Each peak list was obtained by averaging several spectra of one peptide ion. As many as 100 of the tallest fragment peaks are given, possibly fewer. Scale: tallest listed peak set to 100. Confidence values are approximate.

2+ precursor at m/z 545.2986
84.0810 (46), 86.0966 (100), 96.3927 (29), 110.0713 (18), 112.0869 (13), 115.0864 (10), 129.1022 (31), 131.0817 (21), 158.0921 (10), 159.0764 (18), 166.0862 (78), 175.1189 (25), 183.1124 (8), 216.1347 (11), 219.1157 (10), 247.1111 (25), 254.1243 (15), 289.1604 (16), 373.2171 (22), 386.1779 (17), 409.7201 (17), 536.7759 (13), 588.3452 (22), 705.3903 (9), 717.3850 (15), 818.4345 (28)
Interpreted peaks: 175.12 is y1 +R, 588.35 is y5, 818.43 is y7 +TE, 409.72 is y7++, 159.08 is b2 +SA, 717.39 is b7, 158.09 is y1-NH3, 131.08 is a2, 216.13 is int. SK, 84.08 is K-NH3 immonium, 86.10 is L/I immonium, 112.09 is R-NH3 immonium
Rank 1: SAITESKPTR (near certain, 99%)
Modified residues: none
Molecular formula: C45H80N14O17
Calculated mass: 1088.5826 Da
Bonds covered: 5 of 9
Protein match: Putative basic amino acid antiporter YfcC (yfcC, P39263)
Taxon: Escherichia coli

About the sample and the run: Derived from Escherichia coli. Fragmented using HCD.